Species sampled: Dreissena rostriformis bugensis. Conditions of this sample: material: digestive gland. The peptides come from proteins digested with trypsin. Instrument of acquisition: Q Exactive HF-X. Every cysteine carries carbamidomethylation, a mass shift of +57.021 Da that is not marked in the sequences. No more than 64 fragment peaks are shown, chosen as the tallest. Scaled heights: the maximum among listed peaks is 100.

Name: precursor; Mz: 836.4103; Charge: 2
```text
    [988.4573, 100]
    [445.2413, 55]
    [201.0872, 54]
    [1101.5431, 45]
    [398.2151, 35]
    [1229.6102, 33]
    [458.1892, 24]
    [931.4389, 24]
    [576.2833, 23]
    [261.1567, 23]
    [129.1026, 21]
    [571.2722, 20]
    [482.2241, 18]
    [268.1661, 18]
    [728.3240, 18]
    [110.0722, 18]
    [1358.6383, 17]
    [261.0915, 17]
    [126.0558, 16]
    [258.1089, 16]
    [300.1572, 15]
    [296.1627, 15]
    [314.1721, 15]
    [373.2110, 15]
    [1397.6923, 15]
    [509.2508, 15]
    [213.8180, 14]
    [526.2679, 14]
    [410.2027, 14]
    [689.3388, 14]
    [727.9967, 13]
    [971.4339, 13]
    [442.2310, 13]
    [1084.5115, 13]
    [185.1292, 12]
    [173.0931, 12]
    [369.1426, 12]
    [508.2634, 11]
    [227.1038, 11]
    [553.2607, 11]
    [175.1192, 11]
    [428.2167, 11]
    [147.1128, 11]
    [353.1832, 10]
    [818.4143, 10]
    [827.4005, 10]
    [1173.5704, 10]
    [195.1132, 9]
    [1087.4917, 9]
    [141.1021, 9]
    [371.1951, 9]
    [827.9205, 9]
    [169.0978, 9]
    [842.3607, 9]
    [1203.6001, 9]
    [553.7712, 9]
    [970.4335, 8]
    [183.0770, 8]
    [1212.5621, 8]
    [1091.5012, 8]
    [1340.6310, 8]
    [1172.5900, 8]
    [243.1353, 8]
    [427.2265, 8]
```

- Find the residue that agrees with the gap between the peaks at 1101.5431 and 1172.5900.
  Difference 71.0469, in line with alanine (A) (residue mass 71.0371).

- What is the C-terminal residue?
  Lysine [K].

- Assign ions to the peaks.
  immonium H = 110.0722, y1-H2O = 129.1026, y1 = 147.1128, a2 = 173.0931, b2-H2O = 183.0770, internal-AI = 185.1292, b2 = 201.0872, internal-IE = 243.1353, internal-EGA = 258.1089, y2 = 261.1567, b3-H2O = 296.1627, internal-IEG = 300.1572, b3 = 314.1721, internal-AIEG = 371.1951, y3 = 398.2151, b5-H2O = 482.2241, y4-H2O = 508.2634, y4-NH3 = 509.2508, y4 = 526.2679, b6-H2O = 553.2607, b6 = 571.2722, y5 = 689.3388, parent-H2O^2+ = 827.4005, y8 = 931.4389, y9-NH3 = 971.4339, y9 = 988.4573, y10-NH3 = 1084.5115, y10 = 1101.5431, y11 = 1172.5900, y12-NH3 = 1212.5621, y12 = 1229.6102, y13-H2O = 1340.6310, y13 = 1358.6383

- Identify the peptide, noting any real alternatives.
  EAIEGAIGGNAYQHNK (near certain)

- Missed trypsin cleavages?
  There are none.

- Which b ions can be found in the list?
  b2, b3 and b6.